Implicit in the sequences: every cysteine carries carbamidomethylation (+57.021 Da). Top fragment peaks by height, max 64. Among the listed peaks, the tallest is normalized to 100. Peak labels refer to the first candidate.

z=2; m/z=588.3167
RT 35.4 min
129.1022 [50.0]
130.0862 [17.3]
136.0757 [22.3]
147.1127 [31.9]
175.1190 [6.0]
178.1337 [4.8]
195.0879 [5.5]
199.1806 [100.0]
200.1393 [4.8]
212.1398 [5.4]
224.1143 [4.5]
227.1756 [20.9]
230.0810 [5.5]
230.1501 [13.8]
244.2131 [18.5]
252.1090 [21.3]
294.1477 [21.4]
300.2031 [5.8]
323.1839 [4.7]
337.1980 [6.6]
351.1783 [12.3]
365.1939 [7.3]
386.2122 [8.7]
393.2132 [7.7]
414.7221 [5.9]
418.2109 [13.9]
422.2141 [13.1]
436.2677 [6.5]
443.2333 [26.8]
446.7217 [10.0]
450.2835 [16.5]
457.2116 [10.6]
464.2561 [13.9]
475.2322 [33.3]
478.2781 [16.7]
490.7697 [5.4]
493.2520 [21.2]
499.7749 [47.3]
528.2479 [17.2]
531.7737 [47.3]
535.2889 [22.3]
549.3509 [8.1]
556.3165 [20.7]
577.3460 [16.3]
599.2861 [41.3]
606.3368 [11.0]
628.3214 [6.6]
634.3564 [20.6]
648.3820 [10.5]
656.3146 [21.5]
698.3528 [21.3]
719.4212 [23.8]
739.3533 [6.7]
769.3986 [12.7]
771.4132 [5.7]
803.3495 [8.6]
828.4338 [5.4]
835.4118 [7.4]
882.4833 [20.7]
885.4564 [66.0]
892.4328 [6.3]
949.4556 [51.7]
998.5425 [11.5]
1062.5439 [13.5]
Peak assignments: 129.1022 [y1-H2O] | 130.0862 [y1-NH3] | 136.0757 [imm. Y] | 147.1127 [y1] | 195.0879 [int GH] | 199.1806 [a2] | 227.1756 [b2] | 230.1501 [y2-CH4SO] | 252.1090 [int GGH] | 294.1477 [y2] | 351.1783 [int GGHV] | 365.1939 [int LGGH] | 386.2122 [y7-CH4SO^2] | 393.2132 [y3-CH4SO] | 414.7221 [y8-CH4SO^2] | 418.2109 [y7^2] | 443.2333 [y9-CH4SO^2] | 446.7217 [y8^2] | 450.2835 [a5] | 457.2116 [y3] | 475.2322 [y9^2] | 478.2781 [b5] | 499.7749 [y10-CH4SO^2] | 528.2479 [y4] | 531.7737 [y10^2] | 535.2889 [y5-CH4SO] | 549.3509 [a6] | 556.3165 [parent-CH4SO^2] | 577.3460 [b6] | 599.2861 [y5] | 634.3564 [y6-CH4SO] | 648.3820 [b7] | 698.3528 [y6] | 719.4212 [b8] | 771.4132 [y7-CH4SO] | 828.4338 [y8-CH4SO] | 835.4118 [y7] | 882.4833 [b9] | 885.4564 [y9-CH4SO] | 892.4328 [y8] | 949.4556 [y9] | 998.5425 [y10-CH4SO] | 1062.5439 [y10]
Proposed sequence: ILGGHVAAYM(ox)K, high
Formula: C53H86N14O14S
Precursor mass error: +1.7 ppm
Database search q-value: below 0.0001
Taxon: Entamoeba histolytica
Stretches of unproven order: none

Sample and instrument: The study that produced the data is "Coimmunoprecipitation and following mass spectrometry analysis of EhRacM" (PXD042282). organism=Entamoeba histolytica HM-1:IMSS. Sample details: strain: HM-1:IMSS; material: trophozoites; genotype: HA-EhRacM overexpression; treatment: DSP crosslinking; medium: BIS medium; extract: anti-HA co-immunoprecipitation eluate. Enzymatic digestion was performed using trypsin. The peptides were measured on Orbitrap Fusion Lumos.